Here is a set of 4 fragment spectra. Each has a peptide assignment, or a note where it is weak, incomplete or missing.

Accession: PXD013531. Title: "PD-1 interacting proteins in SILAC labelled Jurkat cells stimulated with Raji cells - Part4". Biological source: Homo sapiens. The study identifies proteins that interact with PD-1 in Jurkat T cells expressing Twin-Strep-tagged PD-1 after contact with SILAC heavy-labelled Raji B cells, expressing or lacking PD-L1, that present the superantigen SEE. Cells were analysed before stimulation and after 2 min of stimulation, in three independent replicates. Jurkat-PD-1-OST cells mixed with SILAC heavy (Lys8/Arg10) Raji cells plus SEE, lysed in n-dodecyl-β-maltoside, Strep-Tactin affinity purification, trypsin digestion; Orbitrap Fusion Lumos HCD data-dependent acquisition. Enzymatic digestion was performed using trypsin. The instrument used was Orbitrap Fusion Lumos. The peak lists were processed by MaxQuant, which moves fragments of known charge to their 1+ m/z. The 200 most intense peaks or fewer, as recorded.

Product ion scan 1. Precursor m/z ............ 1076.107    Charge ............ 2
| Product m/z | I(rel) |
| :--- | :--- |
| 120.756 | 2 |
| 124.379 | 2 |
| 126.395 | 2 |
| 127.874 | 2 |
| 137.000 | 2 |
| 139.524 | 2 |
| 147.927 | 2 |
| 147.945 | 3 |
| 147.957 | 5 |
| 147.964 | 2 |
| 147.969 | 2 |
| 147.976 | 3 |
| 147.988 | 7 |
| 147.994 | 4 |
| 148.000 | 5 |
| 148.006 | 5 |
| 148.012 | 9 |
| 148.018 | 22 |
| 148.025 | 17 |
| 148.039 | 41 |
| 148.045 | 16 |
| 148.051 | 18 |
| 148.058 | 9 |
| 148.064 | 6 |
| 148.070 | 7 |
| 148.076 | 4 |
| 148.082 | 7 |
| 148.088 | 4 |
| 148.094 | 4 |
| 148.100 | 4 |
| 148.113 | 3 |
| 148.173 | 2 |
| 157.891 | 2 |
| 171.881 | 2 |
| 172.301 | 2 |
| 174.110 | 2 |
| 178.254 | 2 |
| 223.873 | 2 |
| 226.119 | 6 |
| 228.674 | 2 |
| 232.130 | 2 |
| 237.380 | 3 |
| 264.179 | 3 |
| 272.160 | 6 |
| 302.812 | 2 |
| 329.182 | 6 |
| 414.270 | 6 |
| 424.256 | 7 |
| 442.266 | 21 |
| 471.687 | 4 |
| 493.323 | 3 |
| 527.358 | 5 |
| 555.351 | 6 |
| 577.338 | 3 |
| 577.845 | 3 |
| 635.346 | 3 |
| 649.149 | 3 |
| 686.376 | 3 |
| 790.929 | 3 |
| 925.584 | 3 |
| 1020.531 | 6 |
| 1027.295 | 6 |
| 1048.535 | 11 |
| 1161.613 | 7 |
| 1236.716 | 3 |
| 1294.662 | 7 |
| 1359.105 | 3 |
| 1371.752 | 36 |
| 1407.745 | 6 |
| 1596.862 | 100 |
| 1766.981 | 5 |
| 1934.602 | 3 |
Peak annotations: 577.338 (y5); 1048.535 (y9); 1161.613 (y10 +L); 1371.752 (y12 +PL); 686.376 (y12^2); 1596.862 (y14 +PQ); 1766.981 (y16 +GL); 272.160 (b3 +SAI); 442.266 (b5 +LG); 555.351 (b6 +L); 424.256 (b5-18); 414.270 (a5); 527.358 (a6)
Putative peptide: SAILGLPQPLLELNDSPVFK (90%)

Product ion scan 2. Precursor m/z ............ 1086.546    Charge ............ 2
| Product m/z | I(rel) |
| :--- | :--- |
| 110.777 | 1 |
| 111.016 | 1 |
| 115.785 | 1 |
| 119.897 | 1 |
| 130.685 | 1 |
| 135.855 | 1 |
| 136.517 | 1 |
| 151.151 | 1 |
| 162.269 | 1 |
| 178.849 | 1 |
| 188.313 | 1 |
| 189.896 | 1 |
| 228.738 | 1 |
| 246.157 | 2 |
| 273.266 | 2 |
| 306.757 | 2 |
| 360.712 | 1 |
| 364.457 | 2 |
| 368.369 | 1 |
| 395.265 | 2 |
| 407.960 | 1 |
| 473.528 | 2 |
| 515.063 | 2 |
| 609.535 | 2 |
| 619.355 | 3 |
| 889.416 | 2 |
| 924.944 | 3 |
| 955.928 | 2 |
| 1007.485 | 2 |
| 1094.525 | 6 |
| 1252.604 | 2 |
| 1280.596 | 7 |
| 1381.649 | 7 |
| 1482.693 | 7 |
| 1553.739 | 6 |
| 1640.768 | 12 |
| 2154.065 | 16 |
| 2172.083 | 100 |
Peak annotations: 1252.604 (y12); 1381.649 (y13 +E); 1007.485 (b10); 1553.739 (b15); 1640.768 (y15-17); 2172.083 (parent)
Putative peptide: GISLGSYLESLM(ox)ANTISSNAK (60%)

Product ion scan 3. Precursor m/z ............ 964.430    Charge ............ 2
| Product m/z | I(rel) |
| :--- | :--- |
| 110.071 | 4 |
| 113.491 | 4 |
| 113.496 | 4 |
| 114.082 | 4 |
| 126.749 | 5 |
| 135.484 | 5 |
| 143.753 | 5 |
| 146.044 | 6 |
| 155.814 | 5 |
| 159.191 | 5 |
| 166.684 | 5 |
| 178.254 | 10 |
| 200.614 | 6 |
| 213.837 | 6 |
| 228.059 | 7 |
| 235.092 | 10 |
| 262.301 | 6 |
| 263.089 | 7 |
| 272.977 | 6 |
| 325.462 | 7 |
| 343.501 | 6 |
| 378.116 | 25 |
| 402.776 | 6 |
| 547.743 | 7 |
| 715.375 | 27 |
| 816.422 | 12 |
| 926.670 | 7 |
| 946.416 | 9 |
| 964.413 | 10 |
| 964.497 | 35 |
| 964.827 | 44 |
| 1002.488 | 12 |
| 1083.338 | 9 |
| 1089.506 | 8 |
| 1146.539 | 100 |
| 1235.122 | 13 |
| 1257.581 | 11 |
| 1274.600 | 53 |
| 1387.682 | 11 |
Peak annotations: 715.375 (y6); 816.422 (y7 +T); 1002.488 (y9 +GE); 1146.539 (y11 +GS); 1274.600 (y12 +Q); 1387.682 (y13 +L); 263.089 (b2 +MM); 378.116 (b3 +D); 1257.581 (y12-17); 235.092 (a2)
Putative peptide: MMDYLQGSGETPQTDVR (99%)

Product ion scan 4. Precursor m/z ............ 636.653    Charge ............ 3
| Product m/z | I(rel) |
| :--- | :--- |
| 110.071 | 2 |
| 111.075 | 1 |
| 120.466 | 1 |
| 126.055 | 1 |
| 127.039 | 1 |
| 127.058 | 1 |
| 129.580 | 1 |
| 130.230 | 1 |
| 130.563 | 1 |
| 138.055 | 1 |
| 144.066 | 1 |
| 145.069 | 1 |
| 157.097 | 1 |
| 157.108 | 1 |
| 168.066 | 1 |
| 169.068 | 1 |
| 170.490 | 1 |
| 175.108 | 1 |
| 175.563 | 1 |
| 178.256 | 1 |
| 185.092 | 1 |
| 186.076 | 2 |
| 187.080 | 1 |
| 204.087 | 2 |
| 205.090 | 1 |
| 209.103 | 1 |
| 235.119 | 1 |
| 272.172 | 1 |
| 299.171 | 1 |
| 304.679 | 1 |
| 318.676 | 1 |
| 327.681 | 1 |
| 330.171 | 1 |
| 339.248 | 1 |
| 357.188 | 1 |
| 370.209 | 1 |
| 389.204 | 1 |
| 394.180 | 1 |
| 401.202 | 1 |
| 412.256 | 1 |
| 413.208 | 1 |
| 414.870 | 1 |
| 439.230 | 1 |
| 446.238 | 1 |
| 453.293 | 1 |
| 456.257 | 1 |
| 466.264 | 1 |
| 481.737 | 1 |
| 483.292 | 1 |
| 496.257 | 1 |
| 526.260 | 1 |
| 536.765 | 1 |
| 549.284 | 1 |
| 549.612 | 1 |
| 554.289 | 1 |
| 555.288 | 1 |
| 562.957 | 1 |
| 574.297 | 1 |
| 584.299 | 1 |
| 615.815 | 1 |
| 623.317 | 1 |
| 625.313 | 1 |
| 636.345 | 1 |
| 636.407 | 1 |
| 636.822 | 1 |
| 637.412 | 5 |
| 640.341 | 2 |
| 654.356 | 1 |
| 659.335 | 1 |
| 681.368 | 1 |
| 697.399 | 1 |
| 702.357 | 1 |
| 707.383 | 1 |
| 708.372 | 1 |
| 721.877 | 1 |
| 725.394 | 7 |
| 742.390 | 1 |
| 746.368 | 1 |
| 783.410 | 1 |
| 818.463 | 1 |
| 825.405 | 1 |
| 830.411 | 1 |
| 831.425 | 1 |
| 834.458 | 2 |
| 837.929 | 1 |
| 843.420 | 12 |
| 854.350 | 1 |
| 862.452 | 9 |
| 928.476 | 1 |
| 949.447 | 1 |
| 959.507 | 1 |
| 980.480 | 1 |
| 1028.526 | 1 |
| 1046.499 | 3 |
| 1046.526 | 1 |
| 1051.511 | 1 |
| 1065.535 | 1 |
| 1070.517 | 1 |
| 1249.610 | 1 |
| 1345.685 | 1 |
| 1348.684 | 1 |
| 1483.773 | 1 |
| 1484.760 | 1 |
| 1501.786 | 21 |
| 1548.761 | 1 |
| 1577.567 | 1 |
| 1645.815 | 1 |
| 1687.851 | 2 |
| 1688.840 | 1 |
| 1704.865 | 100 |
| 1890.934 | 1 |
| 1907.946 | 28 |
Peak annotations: 456.257 (b8^2); 615.815 (b11^2 +TAF); 659.335 (b12^2 +S); 1501.786 (b14 +SP); 1483.773 (b14-18); 1484.760 (b14-17); 742.390 (b14-18^2); 1907.946 (parent); 110.071 (immonium H); 111.075 (immonium H+i)
Putative peptide: RASMLSKHTAFSSPMEK (60%)